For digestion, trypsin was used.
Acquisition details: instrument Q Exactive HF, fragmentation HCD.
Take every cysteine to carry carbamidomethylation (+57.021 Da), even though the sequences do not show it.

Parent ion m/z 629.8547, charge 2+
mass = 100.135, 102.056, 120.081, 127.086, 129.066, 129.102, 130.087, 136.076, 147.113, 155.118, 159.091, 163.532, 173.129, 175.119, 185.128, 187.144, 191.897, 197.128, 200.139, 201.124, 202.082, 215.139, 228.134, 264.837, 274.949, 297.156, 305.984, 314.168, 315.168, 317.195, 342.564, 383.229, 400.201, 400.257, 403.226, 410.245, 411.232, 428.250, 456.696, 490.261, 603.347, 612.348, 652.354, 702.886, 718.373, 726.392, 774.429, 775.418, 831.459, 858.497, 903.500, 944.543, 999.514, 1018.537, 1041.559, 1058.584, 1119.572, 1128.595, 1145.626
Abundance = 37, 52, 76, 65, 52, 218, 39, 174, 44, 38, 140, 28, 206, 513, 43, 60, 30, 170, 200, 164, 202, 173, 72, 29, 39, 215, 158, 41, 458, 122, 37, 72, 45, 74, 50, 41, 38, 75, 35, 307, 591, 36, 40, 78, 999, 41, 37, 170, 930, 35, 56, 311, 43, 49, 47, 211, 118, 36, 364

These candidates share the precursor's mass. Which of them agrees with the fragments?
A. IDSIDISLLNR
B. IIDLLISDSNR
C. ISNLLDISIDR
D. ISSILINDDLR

Choice C, ISNLLDISIDR. The b and y ion matches total 2 for A, 2 for B, 12 for C and 5 for D.

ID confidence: confident
What each peak is:
| m/z | ion |
|---|---|
| 173.13 | a2 |
| 175.12 | y1 |
| 200.14 | int NL-CO |
| 201.12 | b2 |
| 202.08 | int SN |
| 228.13 | int NL |
| 297.16 | b3-H2O |
| 315.17 | b3 |
| 400.26 | a4 |
| 403.23 | y3 |
| 410.25 | b4-H2O |
| 428.25 | b4 |
| 490.26 | y4 |
| 603.35 | y5 |
| 718.37 | y6 |
| 831.46 | y7 |
| 944.54 | y8 |
| 1041.56 | y9-NH3 |
| 1058.58 | y9 |
| 1128.60 | y10-NH3 |
| 1145.63 | y10 |